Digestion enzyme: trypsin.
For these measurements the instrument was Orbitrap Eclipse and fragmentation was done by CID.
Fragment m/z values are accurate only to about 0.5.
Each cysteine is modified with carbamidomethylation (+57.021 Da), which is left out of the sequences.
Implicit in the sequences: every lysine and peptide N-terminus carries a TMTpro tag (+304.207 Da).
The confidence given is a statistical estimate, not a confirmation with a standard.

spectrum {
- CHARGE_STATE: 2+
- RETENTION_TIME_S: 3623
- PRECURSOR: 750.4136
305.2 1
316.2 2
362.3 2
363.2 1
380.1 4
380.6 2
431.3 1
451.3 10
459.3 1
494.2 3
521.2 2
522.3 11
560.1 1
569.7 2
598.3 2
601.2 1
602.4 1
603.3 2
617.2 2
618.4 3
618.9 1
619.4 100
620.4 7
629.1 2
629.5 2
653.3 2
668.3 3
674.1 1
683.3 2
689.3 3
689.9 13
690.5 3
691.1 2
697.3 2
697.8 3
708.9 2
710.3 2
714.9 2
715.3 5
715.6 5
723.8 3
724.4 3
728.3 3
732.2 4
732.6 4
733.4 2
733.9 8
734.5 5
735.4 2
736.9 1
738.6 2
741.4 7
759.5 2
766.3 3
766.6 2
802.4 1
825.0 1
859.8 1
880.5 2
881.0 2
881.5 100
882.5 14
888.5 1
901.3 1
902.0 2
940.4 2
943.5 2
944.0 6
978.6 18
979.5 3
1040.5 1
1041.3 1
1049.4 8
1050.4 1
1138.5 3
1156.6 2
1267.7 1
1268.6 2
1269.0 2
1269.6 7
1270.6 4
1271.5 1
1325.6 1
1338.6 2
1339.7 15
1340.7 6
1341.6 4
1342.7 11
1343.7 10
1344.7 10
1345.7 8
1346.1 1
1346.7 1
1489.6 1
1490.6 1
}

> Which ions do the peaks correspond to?
b1+ 362.3
y1+ 451.3
a2+ 494.2
b2+ or y2+ 522.3
y3+ 619.4
y3+ iso1 620.4
y4+ 734.5
y4+ iso1 735.4
p-H2O++ 741.4
b4+ 766.3
y5+ or b5+ 881.5
y6+ 978.6
y6+ iso1 979.5
b7+ 1049.4
b7+ iso1 1050.4
y7+ 1138.5

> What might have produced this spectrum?
GCPFDPAK [0.99]

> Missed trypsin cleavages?
No.